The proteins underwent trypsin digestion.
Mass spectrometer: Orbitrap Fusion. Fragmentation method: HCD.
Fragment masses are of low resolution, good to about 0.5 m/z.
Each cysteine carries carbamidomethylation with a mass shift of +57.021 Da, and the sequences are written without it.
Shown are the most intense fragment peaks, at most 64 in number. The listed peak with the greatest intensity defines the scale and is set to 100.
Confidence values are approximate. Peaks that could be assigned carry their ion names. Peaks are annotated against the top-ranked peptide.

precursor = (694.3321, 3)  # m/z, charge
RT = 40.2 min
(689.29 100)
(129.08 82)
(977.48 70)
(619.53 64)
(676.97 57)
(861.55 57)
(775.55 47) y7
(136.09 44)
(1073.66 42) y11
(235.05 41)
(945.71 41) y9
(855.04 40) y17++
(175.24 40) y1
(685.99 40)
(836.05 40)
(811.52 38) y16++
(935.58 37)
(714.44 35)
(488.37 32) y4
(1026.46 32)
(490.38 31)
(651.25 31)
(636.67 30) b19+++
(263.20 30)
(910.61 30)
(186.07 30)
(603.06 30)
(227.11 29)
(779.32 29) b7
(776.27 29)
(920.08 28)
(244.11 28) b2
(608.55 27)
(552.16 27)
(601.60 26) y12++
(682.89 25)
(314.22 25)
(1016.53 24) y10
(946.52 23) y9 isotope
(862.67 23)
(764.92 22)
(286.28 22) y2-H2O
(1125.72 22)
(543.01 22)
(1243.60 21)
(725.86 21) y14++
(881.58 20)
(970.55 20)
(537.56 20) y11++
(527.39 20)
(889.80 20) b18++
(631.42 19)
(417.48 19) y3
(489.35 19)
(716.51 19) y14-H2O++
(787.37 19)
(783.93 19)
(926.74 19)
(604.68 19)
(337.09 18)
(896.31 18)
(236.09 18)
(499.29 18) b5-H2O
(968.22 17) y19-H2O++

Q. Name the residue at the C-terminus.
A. That is arginine (R).

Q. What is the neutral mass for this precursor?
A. In daltons, 2079.974, from (m/z − 1.00728) × 3.

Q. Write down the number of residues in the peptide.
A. The peptide has 20 residues.

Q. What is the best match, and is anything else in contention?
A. KDESGDFTKGAGLGDDAIER
Probability: 0.99

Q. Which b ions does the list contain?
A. b2, b7, b18 and b19.